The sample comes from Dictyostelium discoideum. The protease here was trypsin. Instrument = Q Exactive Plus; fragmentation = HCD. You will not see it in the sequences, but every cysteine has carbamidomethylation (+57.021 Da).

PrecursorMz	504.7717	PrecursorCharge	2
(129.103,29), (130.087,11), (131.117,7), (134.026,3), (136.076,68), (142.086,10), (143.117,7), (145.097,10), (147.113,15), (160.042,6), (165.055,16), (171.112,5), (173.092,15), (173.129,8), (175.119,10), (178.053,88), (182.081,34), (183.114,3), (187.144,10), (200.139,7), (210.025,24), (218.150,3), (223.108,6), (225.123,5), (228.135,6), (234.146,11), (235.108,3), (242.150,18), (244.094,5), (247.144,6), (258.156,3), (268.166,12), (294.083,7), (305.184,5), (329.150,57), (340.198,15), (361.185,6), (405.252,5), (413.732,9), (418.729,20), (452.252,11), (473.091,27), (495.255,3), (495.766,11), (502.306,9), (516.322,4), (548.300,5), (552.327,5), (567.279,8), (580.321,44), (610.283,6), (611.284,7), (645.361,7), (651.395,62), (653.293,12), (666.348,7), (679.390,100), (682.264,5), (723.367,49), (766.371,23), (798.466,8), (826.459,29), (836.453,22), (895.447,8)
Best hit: ATIGVDFGTK, probability 0.99
Mods: none
Molecular formula: C45H73N11O15
Precursor error: +0.1 ppm
Bonds covered: 7 of 9
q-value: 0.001
Protein's organism: Dictyostelium discoideum
Measured neutral mass: 1007.529 Da
Stretches of unproven order: A1-T2, G8-T9
Interpreted peaks: 147.113 = y1, 305.184 = y3, 452.252 = y4, 567.279 = y5, 666.348 = y6, 723.367 = y7, 836.453 = y8, 418.729 = y8 2+, 173.092 = b2, 129.103 = y1-H2O, 130.087 = y1-NH3, 268.166 = b3-H2O, 145.097 = a2, 495.766 = precursor-H2O 2+